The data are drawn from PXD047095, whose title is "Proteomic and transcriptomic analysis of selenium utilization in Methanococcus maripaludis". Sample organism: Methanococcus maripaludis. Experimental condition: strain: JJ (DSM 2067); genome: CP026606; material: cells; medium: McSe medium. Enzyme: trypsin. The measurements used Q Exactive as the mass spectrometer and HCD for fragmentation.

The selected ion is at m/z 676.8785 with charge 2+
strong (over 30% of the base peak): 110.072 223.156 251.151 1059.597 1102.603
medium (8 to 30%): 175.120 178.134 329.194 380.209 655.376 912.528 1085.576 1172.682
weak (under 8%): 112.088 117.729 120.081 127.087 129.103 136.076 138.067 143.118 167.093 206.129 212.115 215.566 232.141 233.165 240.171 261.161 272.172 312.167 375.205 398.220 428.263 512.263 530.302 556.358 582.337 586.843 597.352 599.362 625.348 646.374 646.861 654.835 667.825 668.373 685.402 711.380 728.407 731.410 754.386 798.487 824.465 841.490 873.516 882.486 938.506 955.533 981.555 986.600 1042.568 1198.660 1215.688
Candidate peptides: {"HIFNLEK(+43.01)VPGR": 0.90}
Chemical formula: C61H97N19O16 | Precursor mass error: +4.7 ppm | Explained intensity: 67%
Identified fragments:
175.120,y1 +R
232.141,y2 +G
329.194,y3 +P
428.263,y4 +V
599.362,y5 +K(+43.01)
728.407,y6 +E
841.490,y7 +L
955.533,y8 +N
1102.603,y9 +F
1215.688,y10 +I
251.151,b2 +HI
398.220,b3 +F
512.263,b4 +N
625.348,b5 +L
754.386,b6 +E
312.167,y3-NH3
582.337,y5-NH3
711.380,y6-NH3
824.465,y7-NH3
938.506,y8-NH3
1085.576,y9-NH3
1198.660,y10-NH3
380.209,b3-H2O
223.156,a2
597.352,a5
233.165,internal IF-CO
261.161,internal IF
375.205,internal IFN
110.072,H immonium
112.088,R-NH3 immonium
120.081,F immonium